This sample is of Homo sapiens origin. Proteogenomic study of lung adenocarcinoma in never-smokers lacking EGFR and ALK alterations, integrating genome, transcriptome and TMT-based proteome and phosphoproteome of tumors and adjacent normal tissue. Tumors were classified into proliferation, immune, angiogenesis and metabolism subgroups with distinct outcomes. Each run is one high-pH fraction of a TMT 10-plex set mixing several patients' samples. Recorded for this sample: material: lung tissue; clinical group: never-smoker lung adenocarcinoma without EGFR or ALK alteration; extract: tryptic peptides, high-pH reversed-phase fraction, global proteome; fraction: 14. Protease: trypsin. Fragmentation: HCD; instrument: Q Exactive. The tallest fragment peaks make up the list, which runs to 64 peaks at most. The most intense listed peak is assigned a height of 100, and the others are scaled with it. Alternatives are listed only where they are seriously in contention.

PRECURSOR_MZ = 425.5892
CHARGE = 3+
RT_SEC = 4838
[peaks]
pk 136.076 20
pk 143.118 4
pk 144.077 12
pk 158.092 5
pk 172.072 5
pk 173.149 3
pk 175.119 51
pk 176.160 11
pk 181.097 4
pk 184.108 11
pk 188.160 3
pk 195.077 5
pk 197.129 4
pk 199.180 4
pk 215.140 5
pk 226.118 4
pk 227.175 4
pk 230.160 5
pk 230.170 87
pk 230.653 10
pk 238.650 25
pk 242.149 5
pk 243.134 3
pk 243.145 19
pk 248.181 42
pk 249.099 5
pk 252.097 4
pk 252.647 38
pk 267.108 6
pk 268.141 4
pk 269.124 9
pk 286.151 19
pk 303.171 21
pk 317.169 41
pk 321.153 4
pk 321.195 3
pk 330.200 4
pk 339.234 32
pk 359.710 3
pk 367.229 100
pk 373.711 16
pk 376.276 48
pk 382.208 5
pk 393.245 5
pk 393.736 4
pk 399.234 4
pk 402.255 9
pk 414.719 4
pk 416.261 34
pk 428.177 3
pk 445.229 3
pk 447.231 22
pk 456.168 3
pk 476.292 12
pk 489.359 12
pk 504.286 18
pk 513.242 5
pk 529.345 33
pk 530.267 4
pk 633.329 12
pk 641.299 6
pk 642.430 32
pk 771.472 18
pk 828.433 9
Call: [TMT6plex]-HHELILQR
Conf.: 0.99
Elemental formula: C54[13C]4H96N17[15N]O14
Theoretical neutral mass: 1273.7458 Da
Mass error: -0.0 ppm
Cleavages seen: 6 of 7
Organism: Homo sapiens
Order not fixed by the main ion series: L6-Q7
What each peak is:
158.092: y1-NH3
175.119: y1
199.180: int. LI-CO
215.140: int. EL-CO
227.175: int. LI
230.170: whole tag
242.149: int. LQ
243.134: int. EL
249.099: int. HE-H2O
252.647: b2++
267.108: int. HE
286.151: y2-NH3
317.169: b3++
339.234: a1
367.229: b1
373.711: b4++
399.234: y3-NH3
416.261: y3
476.292: a2
504.286: b2
529.345: y4
633.329: b3
642.430: y5
771.472: y6